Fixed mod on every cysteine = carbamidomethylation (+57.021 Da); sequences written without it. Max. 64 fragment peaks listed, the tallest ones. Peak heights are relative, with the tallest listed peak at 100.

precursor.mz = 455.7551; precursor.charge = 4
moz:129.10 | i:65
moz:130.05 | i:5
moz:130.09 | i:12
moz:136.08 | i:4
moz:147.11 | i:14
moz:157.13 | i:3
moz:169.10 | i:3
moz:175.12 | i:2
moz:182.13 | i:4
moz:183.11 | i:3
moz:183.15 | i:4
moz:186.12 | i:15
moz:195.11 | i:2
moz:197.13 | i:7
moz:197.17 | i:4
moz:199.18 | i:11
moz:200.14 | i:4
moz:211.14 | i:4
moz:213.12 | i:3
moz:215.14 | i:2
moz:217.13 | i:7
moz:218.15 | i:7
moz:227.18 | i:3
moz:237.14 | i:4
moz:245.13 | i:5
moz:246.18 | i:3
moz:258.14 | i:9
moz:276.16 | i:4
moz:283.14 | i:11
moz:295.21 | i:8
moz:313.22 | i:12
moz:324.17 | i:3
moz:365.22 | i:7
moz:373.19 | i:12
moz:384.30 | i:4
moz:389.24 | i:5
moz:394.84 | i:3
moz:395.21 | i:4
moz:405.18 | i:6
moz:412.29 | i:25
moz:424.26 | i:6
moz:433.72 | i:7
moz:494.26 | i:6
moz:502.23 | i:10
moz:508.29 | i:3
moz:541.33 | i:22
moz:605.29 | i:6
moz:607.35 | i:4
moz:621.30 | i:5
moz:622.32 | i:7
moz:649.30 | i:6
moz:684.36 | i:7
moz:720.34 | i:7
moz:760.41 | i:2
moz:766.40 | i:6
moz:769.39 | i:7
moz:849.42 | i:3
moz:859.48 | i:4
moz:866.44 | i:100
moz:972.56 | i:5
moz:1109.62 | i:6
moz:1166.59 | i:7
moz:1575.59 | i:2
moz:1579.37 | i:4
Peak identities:
147.11,y1+
218.15,y2+
365.22,y3+
183.11,y3++
494.26,y4+
622.32,y5+
769.39,y6+
866.44,y7+
433.72,y7++
1166.59,y10+
200.14,b2+
313.22,b3+
412.29,b4+
541.33,b5+
129.10,y1-H2O+
130.09,y1-NH3+
605.29,y5-NH3+
849.42,y7-NH3+
182.13,b2-H2O+
295.21,b3-H2O+
384.30,a4+
186.12,GK internal
217.13,PF-CO internal
245.13,PF internal
373.19,PFQ internal
405.18,FQE internal
502.23,PFQE internal
649.30,PFQEF internal
720.34,PFQEFA internal
Best match: KALVELDGKPFQEFAK (secure, 99%)
Mods: none; Monoisotopic mass: 1818.9880 Da; Precursor mass error: +1.8 ppm; Bonds covered: 12 of 15; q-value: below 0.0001
Probably mixed in: ASVHIVEEIIEK, charge 3, m/z 456.26; its peaks: b3+ 258.14, y2+ 276.16, y3+ 389.24, b4+ 395.21, b5+ 508.29, b6+ 607.35, y6+ 760.41, y7+ 859.48, y8+ 972.56, y9+ 1109.62

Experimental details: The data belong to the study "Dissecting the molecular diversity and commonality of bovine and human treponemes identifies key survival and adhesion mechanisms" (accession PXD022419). Cell pellets lysed in SDS/DTT with heating and sonication, FASP digestion with trypsin, desalted; nanoLC on a 50 cm C18 column with a 90 min gradient; Q Exactive data-dependent top-10 HCD. The sample: organism: Treponema phagedenis; material: cell pellet. The enzyme used for digestion was trypsin. MS instrument: Q Exactive.